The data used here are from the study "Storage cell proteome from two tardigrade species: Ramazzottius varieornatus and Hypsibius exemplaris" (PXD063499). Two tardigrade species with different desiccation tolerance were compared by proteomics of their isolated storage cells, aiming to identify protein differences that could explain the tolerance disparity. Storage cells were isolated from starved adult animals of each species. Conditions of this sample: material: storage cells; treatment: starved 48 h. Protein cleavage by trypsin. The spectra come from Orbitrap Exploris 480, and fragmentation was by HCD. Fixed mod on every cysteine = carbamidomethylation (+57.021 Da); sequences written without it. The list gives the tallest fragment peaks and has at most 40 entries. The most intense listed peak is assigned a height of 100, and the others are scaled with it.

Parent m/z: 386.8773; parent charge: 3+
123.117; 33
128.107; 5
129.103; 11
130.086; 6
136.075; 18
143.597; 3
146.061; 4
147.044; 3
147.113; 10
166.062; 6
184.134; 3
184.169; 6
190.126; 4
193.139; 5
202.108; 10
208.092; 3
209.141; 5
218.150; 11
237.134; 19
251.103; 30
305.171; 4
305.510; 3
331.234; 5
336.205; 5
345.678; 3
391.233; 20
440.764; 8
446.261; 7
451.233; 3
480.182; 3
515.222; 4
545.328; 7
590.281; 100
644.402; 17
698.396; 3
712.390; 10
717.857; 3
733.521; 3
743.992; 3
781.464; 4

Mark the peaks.
147.113 y1+, 218.150 y2+, 331.234 y3+, 446.261 y4+, 545.328 y5+, 644.402 y6+, 781.464 y7+, 391.233 y7++, 440.764 y8++, 515.222 b4+, 129.103 y1-H2O+, 130.086 y1-NH3+, 251.103 a2+, 336.205 internal VHV, 451.233 internal HVVD, 136.075 imm(Y)

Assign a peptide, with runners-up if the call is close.
DYVHVVDLAK, firm

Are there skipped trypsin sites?
Missed sites: 0.